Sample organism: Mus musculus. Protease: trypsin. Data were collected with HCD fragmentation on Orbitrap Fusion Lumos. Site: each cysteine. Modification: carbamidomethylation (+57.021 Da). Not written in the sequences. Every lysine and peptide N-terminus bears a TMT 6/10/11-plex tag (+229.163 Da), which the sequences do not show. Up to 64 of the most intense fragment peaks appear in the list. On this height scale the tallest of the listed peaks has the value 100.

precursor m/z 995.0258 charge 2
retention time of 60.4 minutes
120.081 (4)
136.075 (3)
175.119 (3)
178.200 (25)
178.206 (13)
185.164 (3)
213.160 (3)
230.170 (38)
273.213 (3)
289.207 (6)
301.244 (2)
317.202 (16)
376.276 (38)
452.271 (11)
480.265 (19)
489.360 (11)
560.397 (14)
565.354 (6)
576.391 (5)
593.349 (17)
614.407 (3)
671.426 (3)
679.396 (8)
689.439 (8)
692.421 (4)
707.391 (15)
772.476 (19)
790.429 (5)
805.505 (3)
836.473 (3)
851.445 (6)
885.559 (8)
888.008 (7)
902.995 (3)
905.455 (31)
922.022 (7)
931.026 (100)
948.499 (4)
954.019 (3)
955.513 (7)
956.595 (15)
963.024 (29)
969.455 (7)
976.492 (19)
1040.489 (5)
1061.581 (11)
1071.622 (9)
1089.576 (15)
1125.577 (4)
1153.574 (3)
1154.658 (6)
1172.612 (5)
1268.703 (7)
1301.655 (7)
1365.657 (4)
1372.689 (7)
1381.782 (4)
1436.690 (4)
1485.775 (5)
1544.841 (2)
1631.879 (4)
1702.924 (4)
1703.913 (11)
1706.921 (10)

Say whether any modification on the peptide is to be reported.
Yes, the peptide carries oxidation on M5 and oxidation on M9.

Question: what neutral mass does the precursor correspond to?
1988.037 Da = 2 × (m/z − 1.00728).

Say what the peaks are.
376.276	y1
230.170	intact tag
905.455	b6-CH4SO
963.024	precursor-CH4SO²⁺
976.492	b7-CH4SO
772.476	y5-CH4SO
480.265	b2
593.349	b3
317.202	b1
1089.576	b8-CH4SO
956.595	y7-CH4SO
707.391	b4
560.397	y3
452.271	a2
489.360	y2
1071.622	y8-CH4SO
885.559	y6-CH4SO
689.439	y4
679.396	a4
969.455	b6
289.207	a1
565.354	a3
790.429	b5-CH4SO
1040.489	b7
1125.577	a8
1365.657	b10-CH4SO
1436.690	b11-CH4SO
1153.574	b8
836.473	y5
671.426	y4-H2O
136.075	Y immonium

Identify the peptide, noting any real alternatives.
  SYLNM[+15.9949]DAIM[+15.9949]EAIK (confidence 0.99)

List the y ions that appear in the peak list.
y1, y2, y3, y4 and y5.

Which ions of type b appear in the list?
b1, b2, b3, b4, b6, b7 and b8.

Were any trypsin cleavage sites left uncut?
No site was missed.